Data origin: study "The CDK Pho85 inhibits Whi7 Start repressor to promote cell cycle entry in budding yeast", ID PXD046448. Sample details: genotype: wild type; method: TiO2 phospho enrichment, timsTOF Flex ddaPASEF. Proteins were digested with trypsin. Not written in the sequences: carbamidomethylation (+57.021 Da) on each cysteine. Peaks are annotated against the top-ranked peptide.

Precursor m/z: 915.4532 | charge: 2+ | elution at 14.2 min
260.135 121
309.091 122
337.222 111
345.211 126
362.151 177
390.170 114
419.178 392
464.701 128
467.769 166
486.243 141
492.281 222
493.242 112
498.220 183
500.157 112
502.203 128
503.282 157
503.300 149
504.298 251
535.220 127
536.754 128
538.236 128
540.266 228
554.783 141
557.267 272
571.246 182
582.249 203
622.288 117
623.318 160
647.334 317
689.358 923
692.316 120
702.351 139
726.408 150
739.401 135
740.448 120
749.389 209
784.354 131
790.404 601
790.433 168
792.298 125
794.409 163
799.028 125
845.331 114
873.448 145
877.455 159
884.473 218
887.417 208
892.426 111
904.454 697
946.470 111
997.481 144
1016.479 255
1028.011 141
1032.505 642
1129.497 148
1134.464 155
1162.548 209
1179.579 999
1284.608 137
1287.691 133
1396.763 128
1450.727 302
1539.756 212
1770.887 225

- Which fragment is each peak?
  503.300 y4 | 689.358 y6 +GE | 790.404 y7 +T | 904.454 y8 +N | 1032.505 y9 +Q | 1179.579 y10 +F | 1450.727 y13 +TGI | 538.236 b5 | 887.417 y8-17 | 1162.548 y10-17 | 362.151 b3-18

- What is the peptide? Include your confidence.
  1) FMTTGIFQNTGELTNR | 0.99